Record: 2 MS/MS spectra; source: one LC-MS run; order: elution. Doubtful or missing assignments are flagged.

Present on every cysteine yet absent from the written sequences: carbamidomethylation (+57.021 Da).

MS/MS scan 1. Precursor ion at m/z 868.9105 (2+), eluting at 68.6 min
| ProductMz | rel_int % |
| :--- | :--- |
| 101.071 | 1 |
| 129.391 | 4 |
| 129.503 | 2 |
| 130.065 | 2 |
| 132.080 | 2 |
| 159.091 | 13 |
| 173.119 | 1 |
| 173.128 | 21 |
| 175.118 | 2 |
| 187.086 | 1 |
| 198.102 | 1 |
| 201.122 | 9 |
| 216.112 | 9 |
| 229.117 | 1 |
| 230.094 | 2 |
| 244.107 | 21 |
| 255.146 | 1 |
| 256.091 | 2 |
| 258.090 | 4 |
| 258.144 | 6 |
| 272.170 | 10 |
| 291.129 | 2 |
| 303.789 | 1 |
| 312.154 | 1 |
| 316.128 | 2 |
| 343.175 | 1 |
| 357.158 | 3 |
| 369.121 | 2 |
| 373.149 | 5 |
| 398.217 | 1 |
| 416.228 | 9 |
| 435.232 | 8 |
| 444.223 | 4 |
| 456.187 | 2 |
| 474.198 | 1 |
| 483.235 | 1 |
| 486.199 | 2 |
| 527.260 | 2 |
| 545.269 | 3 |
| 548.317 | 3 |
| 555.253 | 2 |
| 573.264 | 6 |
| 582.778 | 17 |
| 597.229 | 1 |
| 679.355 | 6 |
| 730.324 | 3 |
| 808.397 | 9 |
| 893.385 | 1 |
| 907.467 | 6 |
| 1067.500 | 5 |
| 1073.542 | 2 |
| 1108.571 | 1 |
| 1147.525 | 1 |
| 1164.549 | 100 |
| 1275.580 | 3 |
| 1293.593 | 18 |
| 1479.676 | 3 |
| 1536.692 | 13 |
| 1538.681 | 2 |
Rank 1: no confident match
Neutral mass: 1735.806 Da

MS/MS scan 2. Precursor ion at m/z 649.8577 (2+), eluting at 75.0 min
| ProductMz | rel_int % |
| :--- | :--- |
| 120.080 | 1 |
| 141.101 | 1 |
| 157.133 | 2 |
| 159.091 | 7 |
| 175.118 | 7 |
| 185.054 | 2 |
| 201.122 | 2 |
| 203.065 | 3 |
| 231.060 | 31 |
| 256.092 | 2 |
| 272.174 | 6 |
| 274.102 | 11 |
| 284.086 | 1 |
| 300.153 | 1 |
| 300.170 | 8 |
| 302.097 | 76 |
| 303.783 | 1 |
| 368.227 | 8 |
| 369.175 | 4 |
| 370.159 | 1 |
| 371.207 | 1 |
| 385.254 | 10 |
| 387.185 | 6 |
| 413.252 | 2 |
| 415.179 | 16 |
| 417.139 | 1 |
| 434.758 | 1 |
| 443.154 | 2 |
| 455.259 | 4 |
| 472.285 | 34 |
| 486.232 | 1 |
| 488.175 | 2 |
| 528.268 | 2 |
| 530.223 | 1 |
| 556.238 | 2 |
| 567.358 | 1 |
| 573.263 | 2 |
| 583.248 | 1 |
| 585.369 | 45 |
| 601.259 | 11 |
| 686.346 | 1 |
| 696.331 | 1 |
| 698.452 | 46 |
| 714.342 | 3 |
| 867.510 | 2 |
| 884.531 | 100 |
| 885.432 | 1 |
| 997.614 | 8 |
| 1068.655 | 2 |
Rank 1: unidentified
Neutral mass: 1297.701 Da

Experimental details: Material from Actinia fragacea was analysed. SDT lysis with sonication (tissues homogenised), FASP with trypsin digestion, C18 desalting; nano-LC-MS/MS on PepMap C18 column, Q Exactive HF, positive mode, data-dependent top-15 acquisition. The peptides result from digestion with trypsin. The fragmentation method was HCD, and the measurements were made on Q Exactive HF.